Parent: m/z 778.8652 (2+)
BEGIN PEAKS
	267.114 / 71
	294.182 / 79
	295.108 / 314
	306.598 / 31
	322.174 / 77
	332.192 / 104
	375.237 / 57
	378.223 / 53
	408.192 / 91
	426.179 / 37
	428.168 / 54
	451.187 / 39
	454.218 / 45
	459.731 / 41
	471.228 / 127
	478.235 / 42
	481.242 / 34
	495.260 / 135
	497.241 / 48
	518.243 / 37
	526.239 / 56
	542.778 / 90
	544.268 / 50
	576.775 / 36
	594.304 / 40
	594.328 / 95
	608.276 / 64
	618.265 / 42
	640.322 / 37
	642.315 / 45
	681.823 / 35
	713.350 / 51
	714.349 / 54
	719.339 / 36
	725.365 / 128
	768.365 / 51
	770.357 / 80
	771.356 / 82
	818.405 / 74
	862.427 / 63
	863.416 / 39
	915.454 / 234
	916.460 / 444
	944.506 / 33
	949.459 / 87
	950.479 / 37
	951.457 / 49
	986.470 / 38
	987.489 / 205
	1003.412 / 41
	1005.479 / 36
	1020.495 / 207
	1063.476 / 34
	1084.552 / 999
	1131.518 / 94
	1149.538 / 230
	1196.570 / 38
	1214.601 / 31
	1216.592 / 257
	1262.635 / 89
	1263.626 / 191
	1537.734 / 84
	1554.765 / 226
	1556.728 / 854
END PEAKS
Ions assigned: 267.114: a2; 295.108: b2; 332.192: y3; 408.192: b3; 478.235: y4-NH3; 495.260: y4; 594.328: y5; 608.276: b5; 713.350: y12++; 725.365: y6; 770.357: precursor-NH3++; 862.427: y7; 949.459: y8; 1020.495: y9; 1131.518: y10-H2O; 1149.538: y10; 1262.635: y11; 1556.728: precursor
Candidate: MYIEASHMVYGQK (almost certain)
Chemical formula: C69H105N17O20S2 | Mass error: -0.3 ppm | Share of listed intensity explained: 38% | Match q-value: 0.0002 | Protein's organism: Homo sapiens | Precursor neutral mass: 1555.716 Da

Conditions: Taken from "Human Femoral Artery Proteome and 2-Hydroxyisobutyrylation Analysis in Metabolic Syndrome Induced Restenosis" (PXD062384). Sample source (organism): Homo sapiens. Protein digestion was performed with trypsin. For these measurements the instrument was timsTOF Pro. Fragment peaks have been charge-reduced to 1+ wherever their charge could be determined.